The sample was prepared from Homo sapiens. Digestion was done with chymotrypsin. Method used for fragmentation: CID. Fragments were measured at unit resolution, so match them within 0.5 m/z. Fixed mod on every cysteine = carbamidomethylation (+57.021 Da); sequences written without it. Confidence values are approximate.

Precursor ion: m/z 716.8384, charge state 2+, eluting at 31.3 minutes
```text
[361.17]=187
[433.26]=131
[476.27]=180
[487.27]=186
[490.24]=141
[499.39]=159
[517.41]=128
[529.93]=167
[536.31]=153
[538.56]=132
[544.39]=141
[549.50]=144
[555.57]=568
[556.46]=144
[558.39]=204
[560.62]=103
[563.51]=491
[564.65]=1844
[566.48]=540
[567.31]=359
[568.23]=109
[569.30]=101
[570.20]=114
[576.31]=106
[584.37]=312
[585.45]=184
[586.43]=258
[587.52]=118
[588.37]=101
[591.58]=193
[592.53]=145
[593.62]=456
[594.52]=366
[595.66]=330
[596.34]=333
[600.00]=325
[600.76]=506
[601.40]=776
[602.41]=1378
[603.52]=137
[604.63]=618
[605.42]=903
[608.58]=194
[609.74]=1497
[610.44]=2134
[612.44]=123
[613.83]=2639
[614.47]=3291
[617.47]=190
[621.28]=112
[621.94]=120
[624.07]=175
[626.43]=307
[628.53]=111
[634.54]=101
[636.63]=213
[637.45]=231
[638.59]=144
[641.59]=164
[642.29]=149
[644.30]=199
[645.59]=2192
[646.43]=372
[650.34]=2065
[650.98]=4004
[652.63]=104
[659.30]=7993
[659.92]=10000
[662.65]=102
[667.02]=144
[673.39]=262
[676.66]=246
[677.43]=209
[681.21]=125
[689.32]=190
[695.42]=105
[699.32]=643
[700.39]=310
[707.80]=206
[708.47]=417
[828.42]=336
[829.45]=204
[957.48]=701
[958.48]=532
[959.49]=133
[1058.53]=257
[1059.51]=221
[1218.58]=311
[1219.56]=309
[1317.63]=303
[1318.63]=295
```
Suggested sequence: VGQGGARMAETCVP
Estimated confidence: confident
Could also be: none close
Formula: C57H97N19O20S2; Theoretical neutral mass: 1431.6599 Da; Error: +1.7 ppm; Bonds covered: 6 of 13; Protein: Uromodulin (UMOD, P07911); Location: 206-219; Taxon: Homo sapiens; Precursor neutral mass: 1431.662 Da; Peptide ends: one end was not made by the enzyme
What each peak is: 605.42 is y5, 609.74 is b12²⁺, 626.43 is b7, 650.34 is b13-H2O²⁺, 659.30 is b13²⁺ or y6-NH3, 707.80 is prec-H2O²⁺, 828.42 is b9, 829.45 is b9 isotope, 957.48 is b10, 958.48 is b10 isotope, 1058.53 is b11, 1218.58 is b12, 1317.63 is b13, 1318.63 is b13 isotope